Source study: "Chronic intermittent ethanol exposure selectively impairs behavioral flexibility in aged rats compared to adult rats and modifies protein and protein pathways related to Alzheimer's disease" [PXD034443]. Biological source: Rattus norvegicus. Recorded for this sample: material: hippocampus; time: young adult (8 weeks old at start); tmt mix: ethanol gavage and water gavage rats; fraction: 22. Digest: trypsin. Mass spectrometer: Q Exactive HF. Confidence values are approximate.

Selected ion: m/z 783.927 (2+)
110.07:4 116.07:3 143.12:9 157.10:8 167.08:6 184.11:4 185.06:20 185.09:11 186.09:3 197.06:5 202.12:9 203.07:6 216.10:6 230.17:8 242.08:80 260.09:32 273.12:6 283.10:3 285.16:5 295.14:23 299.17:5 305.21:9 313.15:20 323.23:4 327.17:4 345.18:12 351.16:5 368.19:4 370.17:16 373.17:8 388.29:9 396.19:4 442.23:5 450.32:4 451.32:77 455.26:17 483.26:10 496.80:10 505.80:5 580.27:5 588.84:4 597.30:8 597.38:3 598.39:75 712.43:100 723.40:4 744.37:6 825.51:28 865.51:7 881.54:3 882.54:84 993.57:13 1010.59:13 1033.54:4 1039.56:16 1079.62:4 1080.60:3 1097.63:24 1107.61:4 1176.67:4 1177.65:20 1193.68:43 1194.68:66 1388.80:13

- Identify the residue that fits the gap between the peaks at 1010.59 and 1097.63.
  The gap amounts to 87.04; the matching residue is serine (S) at residue mass 87.03.

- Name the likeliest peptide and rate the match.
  {"DSGLPSQGLNFK[+304.2071]": "confident, 99%"}

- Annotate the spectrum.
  [(157.10, "int PS-CO"), (167.08, "int PS-H2O"), (185.06, "b_2-H2O"), (185.09, "int PS"), (186.09, "int QG"), (203.07, "b_2"), (216.10, "int SQ"), (242.08, "b_3-H2O"), (260.09, "b_3"), (273.12, "int SQG"), (285.16, "int GLN"), (295.14, "int PSQ-H2O"), (299.17, "int QGL"), (305.21, "whole tag"), (313.15, "int PSQ"), (345.18, "a_4"), (370.17, "int PSQG"), (373.17, "b_4"), (451.32, "y_1"), (483.26, "int PSQGL"), (505.80, "y_6++"), (588.84, "y_8-H2O++"), (597.30, "int PSQGLN"), (598.39, "y_2"), (712.43, "y_3"), (825.51, "y_4"), (865.51, "y_5-NH3"), (882.54, "y_5"), (993.57, "y_6-NH3"), (1010.59, "y_6"), (1079.62, "y_7-H2O"), (1080.60, "y_7-NH3"), (1097.63, "y_7"), (1176.67, "y_8-H2O"), (1177.65, "y_8-NH3"), (1194.68, "y_8")]